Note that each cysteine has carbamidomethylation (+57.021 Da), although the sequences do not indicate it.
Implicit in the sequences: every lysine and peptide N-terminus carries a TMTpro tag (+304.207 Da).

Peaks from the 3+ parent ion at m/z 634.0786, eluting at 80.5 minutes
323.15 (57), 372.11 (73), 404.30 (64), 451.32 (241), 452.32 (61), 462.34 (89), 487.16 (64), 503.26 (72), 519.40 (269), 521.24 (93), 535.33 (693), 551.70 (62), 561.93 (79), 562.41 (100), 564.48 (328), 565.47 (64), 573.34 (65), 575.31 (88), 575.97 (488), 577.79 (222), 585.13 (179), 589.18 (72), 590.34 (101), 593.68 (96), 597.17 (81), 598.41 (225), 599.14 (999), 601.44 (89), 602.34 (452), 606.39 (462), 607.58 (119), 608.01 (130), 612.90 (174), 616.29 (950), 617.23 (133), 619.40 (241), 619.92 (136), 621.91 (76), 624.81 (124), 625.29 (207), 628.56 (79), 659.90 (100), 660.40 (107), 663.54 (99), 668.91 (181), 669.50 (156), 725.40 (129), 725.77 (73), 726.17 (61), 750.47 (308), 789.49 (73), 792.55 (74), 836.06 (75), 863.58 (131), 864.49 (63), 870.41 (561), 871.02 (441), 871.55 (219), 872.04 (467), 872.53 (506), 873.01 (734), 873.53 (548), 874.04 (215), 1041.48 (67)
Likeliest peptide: KWNISVLK
ID confidence: very high
Formula: C71[13C]21H153N15[15N]6O20
Monoisotopic mass: 1899.2127 Da
Mass error: +0.6 ppm
Bonds covered: 6 of 7
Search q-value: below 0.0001
Protein: Pyrrolo-quinoline quinone repeat domain-containing protein (KY5_3346c, A0A291QA89)
Species: Streptomyces formicae
Observed mass: 1899.214 Da
Order not fixed by the main ion series: K1-W2
Peak annotations: 451.32 is y1, 564.48 is y2, 663.54 is y3, 750.47 is y4, 863.58 is y5, 462.34 is b2++, 519.40 is b3++, 575.97 is b4++, 619.40 is b5++, 668.91 is b6++, 725.40 is b7++, 573.34 is y7-H2O++, 659.90 is b6-H2O++, 452.32 is y1 iso1, 565.47 is y2 iso1, 864.49 is y5 iso1

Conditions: The sample was obtained from Streptomyces formicae. Recorded for this sample: material: whole-cell biomass; medium: SFM agar; time: 5 days growth. The proteins had been digested by trypsin. The peptide ions were fragmented by CID; the mass spectrometer was Orbitrap Eclipse. Fragment masses are of low resolution, good to about 0.5 m/z.